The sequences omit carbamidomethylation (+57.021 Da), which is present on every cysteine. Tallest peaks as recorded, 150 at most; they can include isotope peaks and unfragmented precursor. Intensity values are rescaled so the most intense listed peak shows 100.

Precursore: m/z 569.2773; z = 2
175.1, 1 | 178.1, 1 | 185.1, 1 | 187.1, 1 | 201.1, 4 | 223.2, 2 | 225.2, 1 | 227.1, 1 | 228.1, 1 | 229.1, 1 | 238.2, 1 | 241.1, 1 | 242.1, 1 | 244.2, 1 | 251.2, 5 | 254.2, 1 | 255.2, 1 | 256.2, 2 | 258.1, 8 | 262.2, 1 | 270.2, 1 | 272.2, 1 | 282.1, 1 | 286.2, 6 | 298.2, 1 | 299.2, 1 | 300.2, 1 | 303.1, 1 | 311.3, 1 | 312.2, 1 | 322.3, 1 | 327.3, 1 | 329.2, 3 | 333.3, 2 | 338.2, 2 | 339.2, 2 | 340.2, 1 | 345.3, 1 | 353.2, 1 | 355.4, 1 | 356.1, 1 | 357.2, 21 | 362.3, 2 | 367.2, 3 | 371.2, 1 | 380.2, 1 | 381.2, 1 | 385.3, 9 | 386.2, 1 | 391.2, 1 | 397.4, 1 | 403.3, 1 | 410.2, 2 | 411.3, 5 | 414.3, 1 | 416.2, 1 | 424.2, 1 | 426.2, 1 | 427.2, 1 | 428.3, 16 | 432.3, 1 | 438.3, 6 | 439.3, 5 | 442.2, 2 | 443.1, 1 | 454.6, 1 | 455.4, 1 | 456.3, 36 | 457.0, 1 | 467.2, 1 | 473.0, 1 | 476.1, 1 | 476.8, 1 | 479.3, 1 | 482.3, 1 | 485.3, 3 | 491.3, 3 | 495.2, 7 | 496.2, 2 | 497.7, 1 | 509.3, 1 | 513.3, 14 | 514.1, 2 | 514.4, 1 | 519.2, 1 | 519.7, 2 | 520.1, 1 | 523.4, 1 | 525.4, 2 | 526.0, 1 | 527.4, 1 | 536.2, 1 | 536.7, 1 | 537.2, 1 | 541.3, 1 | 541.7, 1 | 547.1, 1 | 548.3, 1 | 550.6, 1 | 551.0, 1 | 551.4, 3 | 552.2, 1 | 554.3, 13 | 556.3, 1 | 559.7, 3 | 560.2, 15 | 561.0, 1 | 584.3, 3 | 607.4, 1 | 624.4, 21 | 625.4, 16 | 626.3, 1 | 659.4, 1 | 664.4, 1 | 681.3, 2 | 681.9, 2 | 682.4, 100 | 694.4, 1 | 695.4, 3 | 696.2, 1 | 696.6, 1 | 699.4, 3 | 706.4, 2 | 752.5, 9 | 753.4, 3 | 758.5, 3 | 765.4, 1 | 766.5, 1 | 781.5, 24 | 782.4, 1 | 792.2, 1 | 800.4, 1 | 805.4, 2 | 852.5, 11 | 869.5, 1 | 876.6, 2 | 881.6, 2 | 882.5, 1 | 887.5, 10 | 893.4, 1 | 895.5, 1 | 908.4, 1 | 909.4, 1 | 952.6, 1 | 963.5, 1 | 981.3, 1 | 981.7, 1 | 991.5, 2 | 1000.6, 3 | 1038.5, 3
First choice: VGEAVGADTYR
ID confidence: firm
Chemical formula: C48H76N14O18
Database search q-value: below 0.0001
Source protein: Amino acid transporter transmembrane domain-containing protein (AB1Y20_007150, A0AB34ITL8)
Taxon: Prymnesium parvum
Neutral mass: 1136.540 Da
Stretches of unproven order: Y10-R11
Fragment annotation: 258.1: a3, 286.2: b3, 329.2: a4, 338.2: y2, 357.2: b4, 428.3: a5, 438.3: b5-H2O, 456.3: b5, 485.3: a6, 491.3: y9²⁺, 495.2: b6-H2O, 496.2: b6-H2O 13C, 513.3: b6, 554.3: y4, 560.2: precursor-H2O²⁺, 584.3: b7, 625.4: y5, 626.3: y5 13C, 682.4: y6, 699.4: b8, 781.5: y7, 852.5: y8, 1038.5: y10

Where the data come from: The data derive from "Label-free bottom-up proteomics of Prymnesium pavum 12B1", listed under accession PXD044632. Sample from Prymnesium parvum. For digestion, trypsin was used. Instrument: Orbitrap Fusion (fragmentation by CID). MS2 resolution: low (0.5 m/z tolerance).